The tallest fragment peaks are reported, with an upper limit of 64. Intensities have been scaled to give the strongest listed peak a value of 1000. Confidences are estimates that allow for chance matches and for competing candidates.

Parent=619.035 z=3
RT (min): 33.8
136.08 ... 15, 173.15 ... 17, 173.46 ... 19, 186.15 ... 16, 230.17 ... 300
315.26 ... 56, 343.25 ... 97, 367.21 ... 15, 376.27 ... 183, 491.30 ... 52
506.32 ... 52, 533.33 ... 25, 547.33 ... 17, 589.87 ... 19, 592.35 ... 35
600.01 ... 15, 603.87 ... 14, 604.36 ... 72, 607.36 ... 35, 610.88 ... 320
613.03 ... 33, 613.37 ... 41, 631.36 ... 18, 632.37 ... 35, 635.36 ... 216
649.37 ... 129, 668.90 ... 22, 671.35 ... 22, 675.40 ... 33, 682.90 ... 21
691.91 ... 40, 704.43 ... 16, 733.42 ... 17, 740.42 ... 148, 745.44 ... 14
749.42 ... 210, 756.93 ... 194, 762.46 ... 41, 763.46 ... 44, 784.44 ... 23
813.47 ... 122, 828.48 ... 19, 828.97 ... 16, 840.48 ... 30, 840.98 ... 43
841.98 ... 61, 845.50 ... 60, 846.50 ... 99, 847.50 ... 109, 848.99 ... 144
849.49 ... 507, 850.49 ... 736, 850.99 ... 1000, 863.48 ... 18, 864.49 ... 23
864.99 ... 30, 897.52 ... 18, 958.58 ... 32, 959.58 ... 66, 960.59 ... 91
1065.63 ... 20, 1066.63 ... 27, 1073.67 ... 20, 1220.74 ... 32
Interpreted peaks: none made
Suggested sequence: unidentified
Neutral mass: 1854.083 Da

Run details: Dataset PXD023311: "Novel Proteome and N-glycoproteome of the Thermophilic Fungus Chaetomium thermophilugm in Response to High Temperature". In terms of species, the sample is from Thermochaetoides thermophila. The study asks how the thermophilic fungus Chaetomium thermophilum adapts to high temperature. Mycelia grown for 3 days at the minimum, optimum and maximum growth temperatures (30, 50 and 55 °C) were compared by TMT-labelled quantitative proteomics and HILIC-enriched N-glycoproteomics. Sample details: strain: CGMCC 3.17990; material: mycelium; medium: CCM medium; time: 3 days growth; temperature: 30, 50 and 55 °C mixed in one TMT set; fraction: 11. Digested with trypsin. Precursors were fragmented using HCD; instrument: Q Exactive Plus.